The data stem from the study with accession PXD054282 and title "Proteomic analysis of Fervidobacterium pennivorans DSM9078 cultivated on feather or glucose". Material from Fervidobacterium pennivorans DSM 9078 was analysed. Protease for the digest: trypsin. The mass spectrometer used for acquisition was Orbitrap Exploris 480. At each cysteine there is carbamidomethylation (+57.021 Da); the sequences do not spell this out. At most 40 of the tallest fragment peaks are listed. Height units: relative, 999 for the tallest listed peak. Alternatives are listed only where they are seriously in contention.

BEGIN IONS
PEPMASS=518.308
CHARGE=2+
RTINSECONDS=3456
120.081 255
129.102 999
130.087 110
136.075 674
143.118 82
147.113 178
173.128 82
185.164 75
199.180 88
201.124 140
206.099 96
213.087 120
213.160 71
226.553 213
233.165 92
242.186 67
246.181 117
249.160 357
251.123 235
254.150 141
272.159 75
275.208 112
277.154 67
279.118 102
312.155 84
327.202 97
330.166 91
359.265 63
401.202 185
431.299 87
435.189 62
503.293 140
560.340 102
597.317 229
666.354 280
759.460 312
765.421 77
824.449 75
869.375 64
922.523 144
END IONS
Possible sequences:
- IYSELAIVK, 0.99
Mods: none
Calculated mass: 1034.6012 Da
Cleavages seen: 5 of 8
Source protein: Tetratricopeptide repeat protein (Ferpe_1284, H9UCX1)
Taxon: Fervidobacterium pennivorans
Stretches of unproven order: S3-A6
Explained peaks:
129.102 → y(1)-H2O
130.087 → y(1)-NH3
136.075 → Y immonium
147.113 → y(1)
246.181 → y(2)
249.160 → a(2)
277.154 → b(2)
312.155 → int. SEL-H2O
330.166 → int. SEL
359.265 → y(3)
401.202 → int. SELA
759.460 → y(7)
922.523 → y(8)
Looks chimeric with: GLTVYGITGR (2+, m/z 518.79): b(3) 272.159, y(5) 503.293, y(6) 666.354, y(7) 765.421